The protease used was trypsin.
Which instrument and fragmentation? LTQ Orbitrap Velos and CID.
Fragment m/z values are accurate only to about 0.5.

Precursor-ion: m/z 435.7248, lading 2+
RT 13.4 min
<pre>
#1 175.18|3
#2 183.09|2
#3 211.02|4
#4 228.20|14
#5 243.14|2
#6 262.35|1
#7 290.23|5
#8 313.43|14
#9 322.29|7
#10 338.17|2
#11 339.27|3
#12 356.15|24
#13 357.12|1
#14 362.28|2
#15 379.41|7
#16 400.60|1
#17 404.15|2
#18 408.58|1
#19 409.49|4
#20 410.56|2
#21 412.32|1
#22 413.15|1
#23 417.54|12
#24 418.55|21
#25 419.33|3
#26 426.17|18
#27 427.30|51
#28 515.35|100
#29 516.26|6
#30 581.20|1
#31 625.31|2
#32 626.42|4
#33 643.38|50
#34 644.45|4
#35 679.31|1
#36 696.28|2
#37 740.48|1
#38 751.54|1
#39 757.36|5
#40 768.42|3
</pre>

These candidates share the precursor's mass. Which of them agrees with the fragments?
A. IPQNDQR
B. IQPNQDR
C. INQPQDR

Candidate C. Totals of matched b and y ions: 7 for A, 8 for B and 12 for C.

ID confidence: very high, 99%
Identified fragments: 515.35: y4, 643.38: y5, 356.15: b3, 313.43: y5-H2O++, 228.20: b2, 379.41: y6++, 322.29: y5++, 516.26: y4 isotope, 757.36: y6, 290.23: y2, 211.02: b2-NH3, 626.42: y5-NH3, 644.45: y5 isotope, 175.18: y1, 339.27: b3-NH3, 338.17: b3-H2O, 357.12: b3 isotope